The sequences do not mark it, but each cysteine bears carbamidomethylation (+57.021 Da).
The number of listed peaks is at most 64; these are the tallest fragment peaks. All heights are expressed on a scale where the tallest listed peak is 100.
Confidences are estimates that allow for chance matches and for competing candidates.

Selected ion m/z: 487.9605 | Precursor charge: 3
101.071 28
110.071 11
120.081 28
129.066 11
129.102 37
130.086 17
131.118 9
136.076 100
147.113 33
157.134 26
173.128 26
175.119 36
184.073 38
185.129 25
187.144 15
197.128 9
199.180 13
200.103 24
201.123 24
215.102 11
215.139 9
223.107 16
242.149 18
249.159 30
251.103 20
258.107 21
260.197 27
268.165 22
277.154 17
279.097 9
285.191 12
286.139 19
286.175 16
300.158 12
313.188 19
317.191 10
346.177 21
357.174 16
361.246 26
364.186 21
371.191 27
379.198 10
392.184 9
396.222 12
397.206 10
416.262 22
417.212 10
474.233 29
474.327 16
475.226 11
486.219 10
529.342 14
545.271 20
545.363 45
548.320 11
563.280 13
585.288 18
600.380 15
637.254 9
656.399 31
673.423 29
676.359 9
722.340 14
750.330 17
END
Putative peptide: ISYLAGALQALTLK [99%]
Modified residues: none
Calculated monoisotopic mass: 1460.8603 Da
Precursor error: -0.4 ppm
Explained intensity: 45%
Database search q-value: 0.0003
Protein: AP-2 complex subunit alpha (NCU03440, Q1K5B2)
Measured neutral mass: 1460.860 Da
Annotated peaks:
101.071	Imm-Q
129.102	y1-H2O
130.086	y1-NH3
136.076	Imm-Y
147.113	y1
173.128	a2
200.103	int(AGA)
201.123	b2
242.149	int(LAG)
260.197	y2
268.165	int(ALT-H2O)
286.175	int(ALT)
313.188	int(ALQ)
346.177	b3-H2O
361.246	y3
364.186	b3
474.327	y4
545.363	y5
656.399	y6-NH3
673.423	y6
676.359	b7

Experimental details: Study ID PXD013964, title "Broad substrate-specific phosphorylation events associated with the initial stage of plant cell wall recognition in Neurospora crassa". organism=Neurospora crassa. The sample: strain: FGSC 2489; genotype: wild type; medium: Vogel's salts, pre-grown on 2% sucrose; treatment: glucomannodextrins; dose: 2 mM; time: 2 minute. Peptides were generated by digestion with trypsin. Note that the instrument was Q Exactive.